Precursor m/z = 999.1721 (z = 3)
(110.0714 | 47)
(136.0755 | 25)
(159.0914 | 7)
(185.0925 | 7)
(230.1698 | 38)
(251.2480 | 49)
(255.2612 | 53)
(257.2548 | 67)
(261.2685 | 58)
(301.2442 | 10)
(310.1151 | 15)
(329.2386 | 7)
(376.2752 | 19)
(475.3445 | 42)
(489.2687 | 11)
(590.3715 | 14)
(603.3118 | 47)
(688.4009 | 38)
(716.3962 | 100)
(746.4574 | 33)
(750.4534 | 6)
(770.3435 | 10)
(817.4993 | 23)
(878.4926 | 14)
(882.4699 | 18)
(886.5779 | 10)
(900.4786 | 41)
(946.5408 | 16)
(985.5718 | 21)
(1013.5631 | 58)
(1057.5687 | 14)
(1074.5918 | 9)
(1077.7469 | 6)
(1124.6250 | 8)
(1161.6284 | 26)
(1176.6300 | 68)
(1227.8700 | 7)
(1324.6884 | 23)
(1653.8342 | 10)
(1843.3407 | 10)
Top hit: [TMT6plex]-VC[Carbamidomethyl]NIPSIYHGDWYSQEAGVDVK[TMT6plex] (confident)
Formula: C129[13C]8H205N31[15N]2O40S
Calculated mass: 2994.4951 Da
Precursor mass error: -0.2 ppm
Share of listed intensity explained: 71%
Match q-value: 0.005
Measured neutral mass: 2994.494 Da
Ions assigned: H immonium at 110.0714, Y immonium at 136.0755, W immonium at 159.0914, internal PS at 185.0925, intact tag at 230.1698, a1 at 301.2442, internal HGD at 310.1151, b1 at 329.2386, y1 at 376.2752, y2 at 475.3445, b2 at 489.2687, y3 at 590.3715, b3 at 603.3118, a4 at 688.4009, b4 at 716.3962, y5 at 746.4574, y6 at 817.4993, b6-H2O at 882.4699, b6 at 900.4786, y7 at 946.5408, a7 at 985.5718, b7 at 1013.5631, y8-NH3 at 1057.5687, y8 at 1074.5918, y9 at 1161.6284, b8 at 1176.6300, y10 at 1324.6884

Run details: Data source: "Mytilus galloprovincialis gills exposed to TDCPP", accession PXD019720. Source organism: Mytilus galloprovincialis. Sample details: run type: fraction series; material: gills; mixed conditions: control, solvent control (acetone) and TDCPP 10 µg/L at 7 and 28 days; extract: high pH reversed-phase peptide fraction; fraction: fraction 7. Proteins were subjected to digestion with trypsin. MS/MS acquired on LTQ Orbitrap Elite.